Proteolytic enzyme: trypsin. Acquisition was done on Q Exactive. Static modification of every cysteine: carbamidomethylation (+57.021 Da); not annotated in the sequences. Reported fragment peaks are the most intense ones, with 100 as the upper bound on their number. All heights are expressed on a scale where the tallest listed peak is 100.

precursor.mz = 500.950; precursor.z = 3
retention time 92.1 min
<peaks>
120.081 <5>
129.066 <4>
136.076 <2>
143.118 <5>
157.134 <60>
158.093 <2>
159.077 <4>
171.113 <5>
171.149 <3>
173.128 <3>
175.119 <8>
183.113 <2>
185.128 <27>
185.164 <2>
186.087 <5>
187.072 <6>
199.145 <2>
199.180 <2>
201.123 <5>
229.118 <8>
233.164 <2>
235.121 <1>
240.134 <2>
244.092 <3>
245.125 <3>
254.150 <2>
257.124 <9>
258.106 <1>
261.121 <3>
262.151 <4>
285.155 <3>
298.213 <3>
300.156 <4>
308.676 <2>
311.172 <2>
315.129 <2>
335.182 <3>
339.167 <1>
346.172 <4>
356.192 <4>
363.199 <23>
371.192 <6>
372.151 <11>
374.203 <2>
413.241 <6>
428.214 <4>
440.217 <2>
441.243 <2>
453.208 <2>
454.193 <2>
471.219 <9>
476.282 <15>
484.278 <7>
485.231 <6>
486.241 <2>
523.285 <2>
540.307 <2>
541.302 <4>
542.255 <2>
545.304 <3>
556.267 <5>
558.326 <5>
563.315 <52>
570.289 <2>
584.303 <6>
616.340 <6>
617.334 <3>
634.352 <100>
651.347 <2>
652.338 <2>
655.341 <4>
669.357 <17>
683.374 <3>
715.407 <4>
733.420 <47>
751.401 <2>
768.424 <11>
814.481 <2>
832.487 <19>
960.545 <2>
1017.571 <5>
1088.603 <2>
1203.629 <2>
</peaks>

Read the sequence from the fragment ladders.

The precursor ion at m/z 500.950 carries charge 3+, so its neutral mass is 1499.828 Da.

The y ions, taken from the C-terminus, build up from water plus a proton (19.018):
y1 175.119: +156.101 = R
y2 262.151: +87.032 = S
y3 363.199: +101.048 = T
y4 476.282: +113.083 = L/I
y5 563.315: +87.033 = S
y6 634.352: +71.037 = A
y7 733.420: +99.068 = V
y8 832.487: +99.067 = V
y9 960.545: +128.058 = Q
y10 1017.571: +57.026 = G
y11 1088.603: +71.032 = A
y12 1203.629: +115.026 = D
From the final y ion to the whole peptide (MH+): 297.21 = a gap, left open

In the b series, reading runs from the N-terminus and begins at a proton (1.007):
b2 185.128: +184.121 = a mass that would fit A + L/I
b3 298.213: +113.085 = L/I
b4 413.241: +115.028 = D
b5 484.278: +71.037 = A
b6 541.302: +57.024 = G
b7 669.357: +128.055 = Q
b8 768.424: +99.067 = V

Together the steps give [184.121 Da]LDAGQVVASLTSR, with each open stretch written as its mass. Each L may be isoleucine.

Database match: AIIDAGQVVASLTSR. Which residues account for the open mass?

AI accounts for the 184.121 gap (calc. 184.121).
The whole peptide comes to 1499.831 Da, against 1499.828 measured.

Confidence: 0.99
Peak annotations:
129.07,int. AG
143.12,int. VA-CO
157.13,a2
158.09,y1-NH3
159.08,int. AS
171.11,int. VA
171.15,int. VV-CO
173.13,int. SL-CO
175.12,y1
183.11,int. SL-H2O
185.13,b2
186.09,int. GQ
187.07,int. DA
199.15,int. VV
201.12,int. SL
229.12,int. ID
244.09,int. DAG
245.13,y2-NH3
257.12,int. AGQ
262.15,y2
285.16,int. GQV
298.21,b3
300.16,int. IDA
308.68,y6-H2O^2
346.17,y3-NH3
356.19,int. AGQV
363.20,y3
372.15,int. DAGQ
413.24,b4
476.28,y4
484.28,b5
523.29,b6-H2O
541.30,b6
545.30,y5-H2O
563.32,y5
616.34,y6-H2O
634.35,y6
651.35,b7-H2O
652.34,b7-NH3
669.36,b7
715.41,y14^2
733.42,y7
751.40,b8-NH3
768.42,b8
814.48,y8-H2O
832.49,y8
960.55,y9
1017.57,y10
1088.60,y11
1203.63,y12